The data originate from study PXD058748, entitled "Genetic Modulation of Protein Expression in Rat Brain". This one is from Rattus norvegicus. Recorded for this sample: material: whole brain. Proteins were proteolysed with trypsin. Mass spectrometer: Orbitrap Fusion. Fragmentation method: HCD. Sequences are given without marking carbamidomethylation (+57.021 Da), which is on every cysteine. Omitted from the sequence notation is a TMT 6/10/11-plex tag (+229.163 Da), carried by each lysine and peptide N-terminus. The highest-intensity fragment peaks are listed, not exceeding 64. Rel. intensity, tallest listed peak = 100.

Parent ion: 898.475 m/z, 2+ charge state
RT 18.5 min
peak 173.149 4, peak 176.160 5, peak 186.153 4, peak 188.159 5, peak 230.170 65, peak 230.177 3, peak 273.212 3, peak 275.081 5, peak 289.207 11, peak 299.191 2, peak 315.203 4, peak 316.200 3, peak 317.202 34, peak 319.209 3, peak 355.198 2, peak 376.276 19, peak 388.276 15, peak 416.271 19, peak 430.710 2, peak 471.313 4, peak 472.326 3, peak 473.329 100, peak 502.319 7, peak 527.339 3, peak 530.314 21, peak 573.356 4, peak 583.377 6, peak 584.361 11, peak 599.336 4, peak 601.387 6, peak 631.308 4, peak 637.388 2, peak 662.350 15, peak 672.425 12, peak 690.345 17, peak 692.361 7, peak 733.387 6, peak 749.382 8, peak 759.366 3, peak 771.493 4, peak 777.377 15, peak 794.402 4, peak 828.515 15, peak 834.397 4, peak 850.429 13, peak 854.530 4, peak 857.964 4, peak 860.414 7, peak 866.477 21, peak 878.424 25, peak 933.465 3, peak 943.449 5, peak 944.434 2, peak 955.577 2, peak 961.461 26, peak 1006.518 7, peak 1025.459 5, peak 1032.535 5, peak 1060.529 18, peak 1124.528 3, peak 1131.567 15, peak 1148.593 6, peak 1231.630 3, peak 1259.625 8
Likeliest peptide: SVNCSTM(ox)VAQPK (almost certain)
PTMs: oxidation on M7
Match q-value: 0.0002
Source protein: Septin (Septin7, A2VCW8)
Residues: 14-25
Precursor neutral mass: 1794.935 Da
Stretches of unproven order: none
Peak identities:
y1: 376.276
y2: 473.329
y3: 601.387
y4: 672.425
y5: 771.493
b1: 317.202
b2: 416.271
b3: 530.314
b4: 690.345
b5: 777.377
b6: 878.424
b7: 1025.459
b8: 1124.528
y3-H2O: 583.377
y3-NH3: 584.361
y6-CH4SO: 854.530
y7-CH4SO: 955.577
b5-H2O: 759.366
b6-H2O: 860.414
b7-CH4SO: 961.461
b8-CH4SO: 1060.529
b9-CH4SO: 1131.567
b10-CH4SO: 1259.625
a1: 289.207
a2: 388.276
a3: 502.319
a4: 662.350
a5: 749.382
a6: 850.429
p-CH4SO 2+: 866.477
int. NC: 275.081
cleaved tag: 230.170